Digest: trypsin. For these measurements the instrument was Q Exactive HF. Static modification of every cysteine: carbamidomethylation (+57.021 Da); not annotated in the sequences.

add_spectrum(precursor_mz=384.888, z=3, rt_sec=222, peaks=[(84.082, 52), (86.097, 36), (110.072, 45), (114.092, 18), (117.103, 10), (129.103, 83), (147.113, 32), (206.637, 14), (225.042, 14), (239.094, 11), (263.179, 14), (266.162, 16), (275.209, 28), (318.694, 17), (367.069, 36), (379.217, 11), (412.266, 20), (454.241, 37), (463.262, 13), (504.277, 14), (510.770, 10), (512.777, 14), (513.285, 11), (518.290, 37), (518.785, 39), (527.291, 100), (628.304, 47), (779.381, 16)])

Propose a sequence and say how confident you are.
{"VQRDEIHKK": 0.99}

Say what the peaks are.
84.082 -> imm. K-NH3 | 86.097 -> imm. L/I | 110.072 -> imm. H | 129.103 -> y1-H2O | 147.113 -> y1 | 206.637 -> y3(2+) | 263.179 -> y4(2+) | 266.162 -> internal-HK | 275.209 -> y2 | 318.694 -> y5-H2O(2+) | 379.217 -> p-NH3(3+) | 412.266 -> y3 | 463.262 -> y7(2+) | 518.290 -> y8-H2O(2+) | 518.785 -> y8-NH3(2+) | 527.291 -> y8(2+) | 628.304 -> b5

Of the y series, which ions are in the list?
y1, y2, y3, y4, y7 and y8.